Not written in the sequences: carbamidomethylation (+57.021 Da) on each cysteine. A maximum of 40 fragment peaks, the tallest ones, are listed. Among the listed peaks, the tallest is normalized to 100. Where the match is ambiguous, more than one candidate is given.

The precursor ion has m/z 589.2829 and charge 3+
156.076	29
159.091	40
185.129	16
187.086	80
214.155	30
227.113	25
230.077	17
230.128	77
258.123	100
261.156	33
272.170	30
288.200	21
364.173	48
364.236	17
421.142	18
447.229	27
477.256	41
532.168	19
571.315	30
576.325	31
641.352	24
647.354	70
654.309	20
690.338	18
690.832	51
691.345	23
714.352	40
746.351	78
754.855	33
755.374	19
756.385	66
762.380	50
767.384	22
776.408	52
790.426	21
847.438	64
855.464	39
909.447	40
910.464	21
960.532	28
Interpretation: AWQDTGM(ox)LAEAVLHAH
Conf.: 0.99
Lower-ranked matches: n/a
Modified residues: oxidation on M7 | Formula: C77H116N22O24S | Matched intensity: 52% | Backbone bonds with an ion: 11 of 15 | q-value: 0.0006 | Observed mass: 1764.827 Da | Peptide ends: one end was not made by the enzyme | Stretches of unproven order: A1-W2, D4-M7
Assignments: 156.076 is y1 | 159.091 is imm. W | 185.129 is int(LA) | 227.113 is y2 | 230.128 is a2 | 258.123 is b2 | 364.173 is y3 | 477.256 is y4 | 576.325 is y5 | 647.354 is y6 | 690.832 is y13++ | 746.351 is y14-NH3++ | 754.855 is y14++ | 776.408 is y7 | 847.438 is y8 | 960.532 is y9

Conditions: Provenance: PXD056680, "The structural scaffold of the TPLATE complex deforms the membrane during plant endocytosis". Species sampled: Arabidopsis thaliana. Protein digestion was performed with trypsin.